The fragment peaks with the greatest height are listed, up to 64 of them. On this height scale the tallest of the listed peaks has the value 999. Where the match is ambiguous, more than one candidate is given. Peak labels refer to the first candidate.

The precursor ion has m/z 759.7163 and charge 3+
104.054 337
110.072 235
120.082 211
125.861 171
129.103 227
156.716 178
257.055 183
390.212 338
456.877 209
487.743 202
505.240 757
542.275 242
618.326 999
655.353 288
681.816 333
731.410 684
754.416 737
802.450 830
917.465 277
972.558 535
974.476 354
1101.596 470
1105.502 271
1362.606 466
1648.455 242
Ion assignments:
  618.326 y(6)
  802.450 y(8)
  505.240 y(5)
  731.410 y(7)
  972.558 y(10)
  1101.596 y(11)
  1362.606 b(13)
  974.476 b(9)
  390.212 y(4)
  104.054 M immonium
  681.816 b(13)^2+
  655.353 b(6)
  917.465 b(8)
  1105.502 b(10)
  542.275 b(5)
  120.082 F immonium
  487.743 b(9)^2+
Candidate: ARQDAIFDGMAEGLAILDSAGR
Reliability: almost certain, 99%
Modifications: none; Monoisotopic mass: 2276.1219 Da; Share of listed intensity explained: 78%; Source protein: histidine kinase (C3Y92_16165, A0A4P6HN81); Residues: 253-274; Observed mass: 2276.127 Da

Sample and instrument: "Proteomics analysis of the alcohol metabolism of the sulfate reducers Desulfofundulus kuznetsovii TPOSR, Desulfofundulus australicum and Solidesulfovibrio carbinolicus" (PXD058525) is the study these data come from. Experimental condition: material: cells; genotype: wild type; treatment: electron donor: ethanol; dose: 20 mM; medium: sulfate basal medium with cobalt and vitamin B12; time: mid-exponential phase. Enzyme: trypsin. Recorded with HCD fragmentation (instrument: Orbitrap Exploris 480).